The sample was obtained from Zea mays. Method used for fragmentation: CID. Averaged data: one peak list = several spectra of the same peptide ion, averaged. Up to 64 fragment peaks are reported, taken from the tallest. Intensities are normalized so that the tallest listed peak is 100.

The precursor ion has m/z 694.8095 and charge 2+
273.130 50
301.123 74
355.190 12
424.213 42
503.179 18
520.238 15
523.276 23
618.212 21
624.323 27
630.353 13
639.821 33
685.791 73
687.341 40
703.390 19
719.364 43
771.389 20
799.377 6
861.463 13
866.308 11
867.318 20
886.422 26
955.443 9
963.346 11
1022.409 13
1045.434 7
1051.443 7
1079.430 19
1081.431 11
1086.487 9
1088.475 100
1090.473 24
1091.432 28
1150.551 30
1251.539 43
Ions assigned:
273.130 → a2
301.123 → b2
424.213 → y4
503.179 → b4
523.276 → y5
618.212 → b5
624.323 → y6
685.791 → parent-H2O^2
771.389 → y7
866.308 → b7
886.422 → y8
1022.409 → b9
1051.443 → a10
1079.430 → b10
1088.475 → y10
1251.539 → y11
Proposed peptides:
1) HYSDDFTVGGYK, probability 99%
Modified residues: none
Share of listed intensity explained: 62%
Cleavages seen: 9 of 11
Residues whose order the peaks leave open: S3-D4, Y11-K12